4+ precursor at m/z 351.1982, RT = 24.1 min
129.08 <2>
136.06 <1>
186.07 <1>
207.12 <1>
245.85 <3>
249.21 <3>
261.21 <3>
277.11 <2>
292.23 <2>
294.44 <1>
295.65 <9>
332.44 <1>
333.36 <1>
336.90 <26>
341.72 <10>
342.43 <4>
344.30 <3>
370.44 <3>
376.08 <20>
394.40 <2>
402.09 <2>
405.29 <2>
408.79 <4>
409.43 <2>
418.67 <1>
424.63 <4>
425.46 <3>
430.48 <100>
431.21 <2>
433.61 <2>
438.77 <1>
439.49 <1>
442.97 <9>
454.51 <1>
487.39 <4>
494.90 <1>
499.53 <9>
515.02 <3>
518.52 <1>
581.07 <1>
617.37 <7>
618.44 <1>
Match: IYKIPDGKPENK 0.99
Theoretical neutral mass: 1400.7664 Da; Bonds covered: 7 of 11; Order not fixed by the main ion series: P5-D6, G7-K8, P9-E10, N11-K12
Ion assignments: 129.08 (y1-H2O) | 249.21 (a2) | 261.21 (y2) | 295.65 (y8+++) | 336.90 (y6++) | 376.08 (y10+++) | 430.48 (y11+++) | 442.97 (y8++) | 487.39 (y4) | 499.53 (y9++)

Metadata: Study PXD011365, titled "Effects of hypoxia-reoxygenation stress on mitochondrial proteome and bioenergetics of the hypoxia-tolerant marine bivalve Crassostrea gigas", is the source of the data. The material is from Magallana gigas. The sample: material: gill mitochondria. Proteolysis was carried out with trypsin. Ion dissociation was performed by CID. MS2 resolution: low (0.5 m/z tolerance).